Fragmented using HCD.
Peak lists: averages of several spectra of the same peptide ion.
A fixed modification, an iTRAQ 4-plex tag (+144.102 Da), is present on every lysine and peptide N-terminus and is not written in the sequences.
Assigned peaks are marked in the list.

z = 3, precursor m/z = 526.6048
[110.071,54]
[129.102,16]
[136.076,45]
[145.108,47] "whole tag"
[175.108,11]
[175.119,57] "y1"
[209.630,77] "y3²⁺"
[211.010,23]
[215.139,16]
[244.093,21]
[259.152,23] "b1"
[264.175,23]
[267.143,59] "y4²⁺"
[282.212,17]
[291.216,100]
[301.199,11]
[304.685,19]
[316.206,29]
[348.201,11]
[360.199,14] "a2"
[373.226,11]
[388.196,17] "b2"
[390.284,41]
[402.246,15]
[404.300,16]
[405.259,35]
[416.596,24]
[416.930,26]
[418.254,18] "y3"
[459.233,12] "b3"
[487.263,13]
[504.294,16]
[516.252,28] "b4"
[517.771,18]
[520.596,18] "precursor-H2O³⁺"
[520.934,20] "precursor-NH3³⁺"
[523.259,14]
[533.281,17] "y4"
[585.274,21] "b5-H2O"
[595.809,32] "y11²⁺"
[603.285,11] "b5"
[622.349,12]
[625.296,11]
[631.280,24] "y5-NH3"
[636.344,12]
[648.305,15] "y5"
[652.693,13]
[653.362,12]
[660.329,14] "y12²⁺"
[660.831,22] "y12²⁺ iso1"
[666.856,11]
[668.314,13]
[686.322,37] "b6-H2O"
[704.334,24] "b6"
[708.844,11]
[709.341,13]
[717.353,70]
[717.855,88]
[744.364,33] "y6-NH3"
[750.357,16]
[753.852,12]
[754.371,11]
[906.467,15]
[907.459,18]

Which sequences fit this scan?
NEAGSTILDDSRR, 99%